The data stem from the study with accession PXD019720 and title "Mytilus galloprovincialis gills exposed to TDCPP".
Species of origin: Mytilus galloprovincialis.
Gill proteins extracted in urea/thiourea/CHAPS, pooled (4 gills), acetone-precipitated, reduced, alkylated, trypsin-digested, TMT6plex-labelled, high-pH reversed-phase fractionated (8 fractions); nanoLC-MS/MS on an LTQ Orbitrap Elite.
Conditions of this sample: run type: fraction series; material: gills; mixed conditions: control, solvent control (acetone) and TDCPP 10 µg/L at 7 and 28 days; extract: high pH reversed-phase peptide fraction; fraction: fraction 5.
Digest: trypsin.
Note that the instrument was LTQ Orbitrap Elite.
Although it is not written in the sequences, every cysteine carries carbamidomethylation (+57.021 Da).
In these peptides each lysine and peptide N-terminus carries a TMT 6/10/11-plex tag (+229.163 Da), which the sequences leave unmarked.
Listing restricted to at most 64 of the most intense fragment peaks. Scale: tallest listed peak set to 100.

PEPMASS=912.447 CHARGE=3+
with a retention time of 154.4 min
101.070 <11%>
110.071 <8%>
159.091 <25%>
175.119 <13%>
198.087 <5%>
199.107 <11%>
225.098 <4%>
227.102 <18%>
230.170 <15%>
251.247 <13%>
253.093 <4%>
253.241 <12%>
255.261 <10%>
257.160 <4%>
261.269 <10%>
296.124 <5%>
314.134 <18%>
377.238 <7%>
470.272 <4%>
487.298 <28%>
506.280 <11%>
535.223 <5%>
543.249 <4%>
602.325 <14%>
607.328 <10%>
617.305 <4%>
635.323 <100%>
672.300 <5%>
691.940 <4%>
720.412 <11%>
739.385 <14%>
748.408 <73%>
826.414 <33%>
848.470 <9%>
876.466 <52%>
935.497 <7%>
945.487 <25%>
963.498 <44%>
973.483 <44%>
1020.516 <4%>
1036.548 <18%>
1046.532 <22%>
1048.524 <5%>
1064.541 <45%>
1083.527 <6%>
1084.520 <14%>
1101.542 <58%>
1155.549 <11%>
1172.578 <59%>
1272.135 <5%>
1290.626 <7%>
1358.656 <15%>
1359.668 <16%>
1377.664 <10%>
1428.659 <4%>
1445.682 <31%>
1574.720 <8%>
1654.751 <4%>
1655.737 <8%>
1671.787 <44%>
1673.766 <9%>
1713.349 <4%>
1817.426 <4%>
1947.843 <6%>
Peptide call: FEEIQSTPESWAQFSHDNVVR - 0.99
PTMs: only the fixed ones | Formula: C119[13C]4H180N31[15N]O39 | Calculated mass: 2734.3190 Da | Matched intensity: 89% | Source protein: Tektin (MGAL_10B089700, A0A8B6FPY5) | Protein's organism: Mytilus galloprovincialis | Precursor neutral mass: 2734.319 Da
Ion assignments: immonium Q 101.070; immonium H 110.071; immonium W 159.091; y1 175.119; TP internal 199.107; SH internal 225.098; PE internal 227.102; whole tag 230.170; HD internal 253.093; y2-NH3 257.160; PES-H2O internal 296.124; PES internal 314.134; b1 377.238; y4-NH3 470.272; y4 487.298; b2 506.280; y5 602.325; a3 607.328; b3 635.323; a4 720.412; y6 739.385; b4 748.408; y7 826.414; a5 848.470; b5 876.466; a6 935.497; b6-H2O 945.487; b6 963.498; y8 973.483; a7 1036.548; b7-H2O 1046.532; b7 1064.541; y9-H2O 1083.527; y9-NH3 1084.520; y9 1101.542; y10-NH3 1155.549; y10 1172.578; y11 1358.656; b10-H2O 1359.668; b10 1377.664; y12-NH3 1428.659; y12 1445.682; y13 1574.720; y14-NH3 1654.751; y14 1671.787